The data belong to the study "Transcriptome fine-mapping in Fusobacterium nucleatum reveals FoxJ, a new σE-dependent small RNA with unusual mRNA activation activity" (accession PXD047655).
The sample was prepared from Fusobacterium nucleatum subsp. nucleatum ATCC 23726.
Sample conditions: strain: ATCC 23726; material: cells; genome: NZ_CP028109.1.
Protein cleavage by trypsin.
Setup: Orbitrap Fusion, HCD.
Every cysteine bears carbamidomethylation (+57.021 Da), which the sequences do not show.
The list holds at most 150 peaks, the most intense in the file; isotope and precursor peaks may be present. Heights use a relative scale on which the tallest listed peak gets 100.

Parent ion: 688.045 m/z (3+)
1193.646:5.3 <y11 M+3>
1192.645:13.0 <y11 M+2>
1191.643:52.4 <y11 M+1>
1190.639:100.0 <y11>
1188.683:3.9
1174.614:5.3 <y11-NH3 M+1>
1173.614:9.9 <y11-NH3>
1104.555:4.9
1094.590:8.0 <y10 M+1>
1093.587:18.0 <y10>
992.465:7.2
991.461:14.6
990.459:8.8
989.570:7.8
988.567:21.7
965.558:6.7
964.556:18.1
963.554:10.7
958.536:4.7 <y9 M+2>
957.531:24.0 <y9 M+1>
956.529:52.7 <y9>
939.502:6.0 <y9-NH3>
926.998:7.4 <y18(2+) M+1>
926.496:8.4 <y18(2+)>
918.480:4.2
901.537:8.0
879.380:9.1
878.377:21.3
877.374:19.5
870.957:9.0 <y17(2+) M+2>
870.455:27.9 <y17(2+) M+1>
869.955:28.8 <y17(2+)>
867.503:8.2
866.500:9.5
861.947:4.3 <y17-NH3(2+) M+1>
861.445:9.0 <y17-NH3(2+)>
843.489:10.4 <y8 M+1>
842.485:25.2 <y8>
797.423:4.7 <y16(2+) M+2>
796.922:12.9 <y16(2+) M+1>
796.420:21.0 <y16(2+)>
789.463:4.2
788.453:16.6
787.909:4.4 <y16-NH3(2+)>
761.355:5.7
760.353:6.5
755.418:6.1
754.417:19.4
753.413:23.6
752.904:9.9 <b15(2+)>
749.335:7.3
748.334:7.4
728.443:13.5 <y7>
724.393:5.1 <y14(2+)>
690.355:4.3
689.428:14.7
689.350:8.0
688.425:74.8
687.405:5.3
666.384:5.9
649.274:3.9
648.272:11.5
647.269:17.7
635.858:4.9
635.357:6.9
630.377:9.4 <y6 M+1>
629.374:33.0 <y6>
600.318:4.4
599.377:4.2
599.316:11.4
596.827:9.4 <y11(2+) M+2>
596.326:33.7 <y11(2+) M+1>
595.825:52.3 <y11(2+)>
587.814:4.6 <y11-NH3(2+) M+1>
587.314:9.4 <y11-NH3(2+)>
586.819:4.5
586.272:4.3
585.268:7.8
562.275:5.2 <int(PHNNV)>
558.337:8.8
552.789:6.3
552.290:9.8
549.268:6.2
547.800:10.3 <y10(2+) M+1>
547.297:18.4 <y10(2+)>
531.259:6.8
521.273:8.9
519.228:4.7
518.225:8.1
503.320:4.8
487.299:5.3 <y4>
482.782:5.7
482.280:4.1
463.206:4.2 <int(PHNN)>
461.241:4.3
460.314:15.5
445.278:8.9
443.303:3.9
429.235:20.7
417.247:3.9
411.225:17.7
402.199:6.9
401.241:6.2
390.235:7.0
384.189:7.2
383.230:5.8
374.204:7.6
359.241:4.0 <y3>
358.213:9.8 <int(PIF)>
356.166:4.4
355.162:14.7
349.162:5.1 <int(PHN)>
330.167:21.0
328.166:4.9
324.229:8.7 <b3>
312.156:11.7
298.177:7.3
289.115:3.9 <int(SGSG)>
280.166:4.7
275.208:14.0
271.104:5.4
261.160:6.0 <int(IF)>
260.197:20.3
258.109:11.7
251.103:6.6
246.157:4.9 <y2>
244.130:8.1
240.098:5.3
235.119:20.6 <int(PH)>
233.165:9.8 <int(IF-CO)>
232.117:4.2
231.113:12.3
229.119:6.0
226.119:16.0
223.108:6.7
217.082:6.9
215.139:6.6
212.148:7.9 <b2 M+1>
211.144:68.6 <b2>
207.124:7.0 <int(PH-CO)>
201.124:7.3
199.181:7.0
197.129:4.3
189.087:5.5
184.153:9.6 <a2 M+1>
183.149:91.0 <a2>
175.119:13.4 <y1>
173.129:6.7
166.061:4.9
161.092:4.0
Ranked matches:
  LPIFSGSGLPHNNVAAQIAR (almost certain)
Modifications: none; Molecular formula: C92H148N28O26; Monoisotopic mass: 2061.1120 Da; Explained intensity: 52%; Cleavages seen: 15 of 19; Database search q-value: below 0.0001; Protein's organism: Fusobacterium nucleatum; Residues whose order the peaks leave open: L1-P2, S5-G6, S7-L9